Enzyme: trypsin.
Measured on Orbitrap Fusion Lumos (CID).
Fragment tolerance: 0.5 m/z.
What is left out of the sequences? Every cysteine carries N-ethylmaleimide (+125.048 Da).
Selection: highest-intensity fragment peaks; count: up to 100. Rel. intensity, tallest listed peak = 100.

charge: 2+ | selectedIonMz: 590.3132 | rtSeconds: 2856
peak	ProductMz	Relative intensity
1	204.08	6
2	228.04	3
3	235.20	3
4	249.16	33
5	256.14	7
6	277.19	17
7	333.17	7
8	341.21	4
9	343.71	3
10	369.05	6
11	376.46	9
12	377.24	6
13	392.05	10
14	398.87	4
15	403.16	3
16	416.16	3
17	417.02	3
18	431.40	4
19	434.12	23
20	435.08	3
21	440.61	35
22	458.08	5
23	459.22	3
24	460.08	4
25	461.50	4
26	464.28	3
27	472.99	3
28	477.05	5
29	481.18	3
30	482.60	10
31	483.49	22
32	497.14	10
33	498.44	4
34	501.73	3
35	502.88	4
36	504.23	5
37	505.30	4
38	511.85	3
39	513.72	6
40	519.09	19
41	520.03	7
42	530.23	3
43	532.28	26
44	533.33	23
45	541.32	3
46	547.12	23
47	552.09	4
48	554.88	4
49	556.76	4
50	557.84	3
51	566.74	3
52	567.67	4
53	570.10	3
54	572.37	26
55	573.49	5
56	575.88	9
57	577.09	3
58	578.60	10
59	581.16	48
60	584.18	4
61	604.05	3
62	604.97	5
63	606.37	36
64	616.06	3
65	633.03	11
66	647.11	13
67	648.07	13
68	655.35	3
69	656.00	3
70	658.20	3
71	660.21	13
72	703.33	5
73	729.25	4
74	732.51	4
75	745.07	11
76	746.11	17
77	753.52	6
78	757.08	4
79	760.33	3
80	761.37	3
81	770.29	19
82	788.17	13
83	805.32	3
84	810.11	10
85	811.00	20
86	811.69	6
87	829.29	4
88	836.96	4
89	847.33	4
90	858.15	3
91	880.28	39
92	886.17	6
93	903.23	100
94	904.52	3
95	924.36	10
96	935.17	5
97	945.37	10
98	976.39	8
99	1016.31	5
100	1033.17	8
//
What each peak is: 204.08 -> y2 +GK, 434.12 -> y4 +TE, 547.12 -> y5 +L, 660.21 -> y6 +L, 788.17 -> y7 +Q, 903.23 -> y8 +D, 277.19 -> b2 +YI, 392.05 -> b3 +D, 633.03 -> b5 +QL, 746.11 -> b6 +L, 847.33 -> b7 +T, 976.39 -> b8 +E, 770.29 -> y7-H2O, 616.06 -> b5-NH3, 729.25 -> b6-NH3, 829.29 -> b7-H2O, 249.16 -> a2, 581.16 -> precursor-H2O^2, 435.08 -> y4+i
Top candidate: YIDQLLTEGK (99%)
Modifications: none; Elemental formula: C53H86N12O18; Monoisotopic mass: 1178.6183 Da; Intensity explained: 37%; Bonds covered: 7 of 9; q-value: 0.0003; Residues whose order the peaks leave open: Y1-I2, G9-K10